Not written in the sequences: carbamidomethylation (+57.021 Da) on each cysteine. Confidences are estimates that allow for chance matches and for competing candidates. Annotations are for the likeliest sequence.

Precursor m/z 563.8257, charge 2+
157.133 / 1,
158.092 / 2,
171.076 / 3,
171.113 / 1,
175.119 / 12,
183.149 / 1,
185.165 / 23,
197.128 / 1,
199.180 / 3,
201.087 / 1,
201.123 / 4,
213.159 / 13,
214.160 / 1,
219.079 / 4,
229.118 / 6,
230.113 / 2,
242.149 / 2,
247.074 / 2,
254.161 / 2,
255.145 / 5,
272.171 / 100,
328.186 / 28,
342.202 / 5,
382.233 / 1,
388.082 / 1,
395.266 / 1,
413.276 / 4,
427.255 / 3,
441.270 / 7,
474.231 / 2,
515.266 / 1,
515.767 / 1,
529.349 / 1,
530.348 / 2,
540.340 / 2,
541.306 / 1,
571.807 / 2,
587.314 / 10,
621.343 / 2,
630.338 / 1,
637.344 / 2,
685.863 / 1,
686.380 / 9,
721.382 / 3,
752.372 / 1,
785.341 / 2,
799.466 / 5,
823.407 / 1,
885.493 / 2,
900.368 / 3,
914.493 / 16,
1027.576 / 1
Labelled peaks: 175.119 (y1+), 272.171 (y2+), 474.231 (y4+), 587.314 (y5+), 686.380 (y6+), 799.466 (y7+), 914.493 (y8+), 1027.576 (y9+), 213.159 (b2+), 328.186 (b3+), 441.270 (b4+), 540.340 (b5+), 158.092 (y1-NH3+), 254.161 (y2-H2O+), 255.145 (y2-NH3+), 185.165 (a2+), 413.276 (a4+), 201.123 (internal LS), 229.118 (internal LD), 342.202 (internal LDL)
First choice: VLDLVLSDPR (0.99)
Formula: C50H87N13O16
Mass error: -2.2 ppm
Share of listed intensity explained: 82%
Bond coverage: 8 of 9
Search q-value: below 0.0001
Protein: Nodulation protein NodH (SPO0034, Q5LWI6)
Organism: Ruegeria pomeroyi
Precursor neutral mass: 1125.637 Da
Stretches of unproven order: S7-D8

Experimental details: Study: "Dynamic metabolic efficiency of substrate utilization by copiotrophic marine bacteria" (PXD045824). Species listed for the study: Alteromonas macleodii and Ruegeria pomeroyi DSS-3. Sample details: strain: DSS-3; material: cells; medium: acetate. Peptides were produced with trypsin as the protease. Mass spectrometer: Orbitrap Fusion.